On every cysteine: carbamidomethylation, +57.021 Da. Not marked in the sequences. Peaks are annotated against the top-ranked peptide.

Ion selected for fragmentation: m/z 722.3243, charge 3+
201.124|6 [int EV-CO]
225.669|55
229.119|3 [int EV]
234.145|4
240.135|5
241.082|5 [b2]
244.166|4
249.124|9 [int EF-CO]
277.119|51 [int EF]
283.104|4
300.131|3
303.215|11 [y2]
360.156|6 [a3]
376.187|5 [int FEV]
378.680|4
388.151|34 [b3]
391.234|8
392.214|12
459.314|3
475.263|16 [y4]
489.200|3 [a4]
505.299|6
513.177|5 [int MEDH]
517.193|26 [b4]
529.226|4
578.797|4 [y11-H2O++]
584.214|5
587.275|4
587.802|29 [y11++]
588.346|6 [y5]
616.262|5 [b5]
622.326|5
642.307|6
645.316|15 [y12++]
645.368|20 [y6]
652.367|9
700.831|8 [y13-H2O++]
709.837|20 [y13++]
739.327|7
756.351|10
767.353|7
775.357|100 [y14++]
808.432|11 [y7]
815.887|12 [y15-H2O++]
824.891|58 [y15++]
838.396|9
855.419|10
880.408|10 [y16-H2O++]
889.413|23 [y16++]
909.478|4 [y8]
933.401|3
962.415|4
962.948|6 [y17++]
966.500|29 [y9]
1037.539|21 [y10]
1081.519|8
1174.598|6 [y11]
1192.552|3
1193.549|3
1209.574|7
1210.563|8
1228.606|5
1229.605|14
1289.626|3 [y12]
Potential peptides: {"[-17.0265]-QEFEVMEDHAGTYGLGDRK": "99%"}
Source protein: Microtubule-associated protein tau (MAPT, P10636) | Protein positions: 6-24 | Protein's organism: Homo sapiens | Order not fixed by the main ion series: Q1-E2, G16-D17, R18-K19
Likely also present: LGEDNINVVEGNEQFISASK (3+), giving y2 = 234.145 | y4 = 392.214 | y5 = 505.299 | b5 = 529.226 | b6 = 642.307 | y6 = 652.367 | b7 = 756.351 | b8 = 855.419 | y11 = 1209.574

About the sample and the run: Proteolytic enzyme: trypsin. Run on Orbitrap Exploris 480, fragmented with HCD.